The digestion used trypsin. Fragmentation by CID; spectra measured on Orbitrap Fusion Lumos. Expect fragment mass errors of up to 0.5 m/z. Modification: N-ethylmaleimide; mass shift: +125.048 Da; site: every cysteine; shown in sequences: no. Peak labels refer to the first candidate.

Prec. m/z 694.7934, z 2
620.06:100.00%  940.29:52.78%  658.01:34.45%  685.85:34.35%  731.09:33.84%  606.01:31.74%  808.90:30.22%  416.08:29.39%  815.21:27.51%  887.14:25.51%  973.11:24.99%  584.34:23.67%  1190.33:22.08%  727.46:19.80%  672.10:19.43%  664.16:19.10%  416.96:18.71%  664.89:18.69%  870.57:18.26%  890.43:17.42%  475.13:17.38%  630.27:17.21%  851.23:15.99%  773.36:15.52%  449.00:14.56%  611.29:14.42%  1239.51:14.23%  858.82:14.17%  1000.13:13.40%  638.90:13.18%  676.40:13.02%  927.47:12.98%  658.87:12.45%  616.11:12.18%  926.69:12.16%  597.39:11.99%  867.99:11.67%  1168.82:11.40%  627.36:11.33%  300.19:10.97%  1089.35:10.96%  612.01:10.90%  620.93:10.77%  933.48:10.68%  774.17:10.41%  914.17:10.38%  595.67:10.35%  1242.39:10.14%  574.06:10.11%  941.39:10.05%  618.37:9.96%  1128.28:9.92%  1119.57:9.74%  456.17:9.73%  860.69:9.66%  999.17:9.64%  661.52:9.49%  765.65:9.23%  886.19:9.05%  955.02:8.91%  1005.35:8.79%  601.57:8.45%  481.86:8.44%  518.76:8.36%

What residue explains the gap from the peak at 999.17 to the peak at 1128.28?
The step is 129.11; glutamate (E) has residue mass 129.04 and matches it.

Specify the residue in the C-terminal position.
That is methionine (M).

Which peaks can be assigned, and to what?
{"449.00": "y3", "731.09": "y6", "999.17": "y8", "1128.28": "y9", "658.01": "b5", "940.29": "b8", "1239.51": "b10", "620.06": "b10^2+", "685.85": "precursor-H2O^2+", "658.87": "b5 isotope", "941.39": "b8 isotope"}

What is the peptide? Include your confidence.
LFEHMPGQCAM, secure, 98%